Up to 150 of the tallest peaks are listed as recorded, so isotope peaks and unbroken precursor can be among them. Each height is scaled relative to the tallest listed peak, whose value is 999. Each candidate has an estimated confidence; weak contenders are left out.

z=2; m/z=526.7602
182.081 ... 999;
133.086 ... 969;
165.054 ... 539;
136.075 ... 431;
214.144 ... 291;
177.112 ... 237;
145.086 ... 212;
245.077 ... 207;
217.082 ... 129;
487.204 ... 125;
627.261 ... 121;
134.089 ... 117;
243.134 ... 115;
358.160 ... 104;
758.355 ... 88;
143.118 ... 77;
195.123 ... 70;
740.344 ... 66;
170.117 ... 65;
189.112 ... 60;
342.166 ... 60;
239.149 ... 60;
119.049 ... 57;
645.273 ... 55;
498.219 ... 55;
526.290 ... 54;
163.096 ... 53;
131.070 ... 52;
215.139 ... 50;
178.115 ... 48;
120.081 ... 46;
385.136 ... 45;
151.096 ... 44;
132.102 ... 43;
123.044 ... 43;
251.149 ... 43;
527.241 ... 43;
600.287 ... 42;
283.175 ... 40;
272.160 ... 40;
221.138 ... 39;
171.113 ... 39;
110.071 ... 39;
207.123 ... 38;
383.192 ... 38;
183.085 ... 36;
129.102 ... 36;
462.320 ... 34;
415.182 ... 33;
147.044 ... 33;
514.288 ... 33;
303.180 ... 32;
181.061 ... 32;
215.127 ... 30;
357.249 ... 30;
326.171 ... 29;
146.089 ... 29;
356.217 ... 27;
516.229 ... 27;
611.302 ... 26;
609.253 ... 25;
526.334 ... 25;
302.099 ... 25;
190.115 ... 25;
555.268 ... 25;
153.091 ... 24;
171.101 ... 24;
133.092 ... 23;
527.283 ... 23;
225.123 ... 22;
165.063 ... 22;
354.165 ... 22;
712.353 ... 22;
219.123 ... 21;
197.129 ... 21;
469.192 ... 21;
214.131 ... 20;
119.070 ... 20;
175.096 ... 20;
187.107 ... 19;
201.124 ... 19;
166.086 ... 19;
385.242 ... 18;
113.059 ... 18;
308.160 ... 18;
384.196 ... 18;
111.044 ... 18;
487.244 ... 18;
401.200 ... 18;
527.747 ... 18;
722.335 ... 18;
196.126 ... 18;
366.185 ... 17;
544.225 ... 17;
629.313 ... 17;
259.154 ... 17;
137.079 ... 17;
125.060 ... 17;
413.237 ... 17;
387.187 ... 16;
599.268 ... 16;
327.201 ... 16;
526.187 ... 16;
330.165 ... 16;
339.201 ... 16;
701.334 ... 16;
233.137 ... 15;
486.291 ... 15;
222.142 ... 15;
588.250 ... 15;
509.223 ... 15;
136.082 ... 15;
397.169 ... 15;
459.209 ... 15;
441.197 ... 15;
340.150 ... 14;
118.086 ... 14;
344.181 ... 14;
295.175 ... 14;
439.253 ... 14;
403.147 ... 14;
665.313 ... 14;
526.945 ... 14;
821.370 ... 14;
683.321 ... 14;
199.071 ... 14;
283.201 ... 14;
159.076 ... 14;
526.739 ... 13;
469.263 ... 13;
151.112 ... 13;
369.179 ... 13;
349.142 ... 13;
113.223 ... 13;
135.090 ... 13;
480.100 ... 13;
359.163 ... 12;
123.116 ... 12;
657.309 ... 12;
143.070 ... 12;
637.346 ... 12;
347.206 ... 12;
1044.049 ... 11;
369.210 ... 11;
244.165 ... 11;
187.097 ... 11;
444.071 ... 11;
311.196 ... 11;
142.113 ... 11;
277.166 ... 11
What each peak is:
y1	182.081
imm. Y	136.075
b2	245.077
a2	217.082
b4	487.204
b3	358.160
b7	758.355
b7-H2O	740.344
b5	600.287
int. LTG	272.160
y1 isotope	183.085
int. ELT-H2O	326.171
int. IEL	356.217
b4-H2O	469.192
int. LTGI	385.242
int. ELTG	401.200
imm. Y isotope	137.079
a3	330.165
b6	701.334
a4	459.209
b3-H2O	340.150
int. ELT	344.181
b6-H2O	683.321
b3 isotope	359.163
Peptide: DEIELTGIY
Confidence: 99%
Modified residues: none | Monoisotopic mass: 1051.5074 Da | Cleavages seen: 7 of 8 | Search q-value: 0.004 | Taxon: Homo sapiens | Measured neutral mass: 1051.506 Da | Residues whose order the peaks leave open: D1-E2

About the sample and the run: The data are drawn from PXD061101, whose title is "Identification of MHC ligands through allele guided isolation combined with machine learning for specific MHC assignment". Source organism: Homo sapiens. Sample conditions: strain: LP-1; material: cell line MHC class I immunopeptides; extract: 20% acetonitrile C18 elution. A protease was not used on the sample before the peptides were measured. Acquired on Q Exactive with HCD.